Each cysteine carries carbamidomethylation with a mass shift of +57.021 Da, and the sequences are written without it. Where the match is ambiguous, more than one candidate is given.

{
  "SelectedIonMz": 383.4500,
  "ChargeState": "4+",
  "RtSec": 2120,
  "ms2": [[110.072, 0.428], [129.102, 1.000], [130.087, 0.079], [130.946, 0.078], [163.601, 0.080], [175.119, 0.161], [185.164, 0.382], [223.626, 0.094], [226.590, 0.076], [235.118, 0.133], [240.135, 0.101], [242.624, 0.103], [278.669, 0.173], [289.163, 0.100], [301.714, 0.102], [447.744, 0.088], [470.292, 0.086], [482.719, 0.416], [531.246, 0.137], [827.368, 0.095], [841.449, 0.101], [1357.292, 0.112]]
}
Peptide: VLKEPHDATNHNR
Est. probability: 0.90
Other contenders: none
Molecular formula: C64H103N23O21
Precursor error: +0.7 ppm
Bond coverage: 5 of 12
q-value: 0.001
Protein: Fucosyltransferase (TRIADDRAFT_26518, B3RZT2)
Residues: 132-144
Neutral mass: 1529.771 Da
Order taken from the database: V1-E4, D7-H11
Marked peaks: 110.072 is imm. H | 175.119 is y_1 | 185.164 is a_2 | 235.118 is internal PH | 289.163 is y_2 | 470.292 is b_4 | 482.719 is y_8²⁺ | 531.246 is y_9²⁺ | 827.368 is y_7

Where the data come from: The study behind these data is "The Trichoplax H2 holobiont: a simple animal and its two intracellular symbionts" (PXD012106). Sample from Trichoplax sp. H2. Sample conditions: material: whole animals. Digestion enzyme: trypsin. The instrument in this experiment was Q Exactive; ions were fragmented by HCD.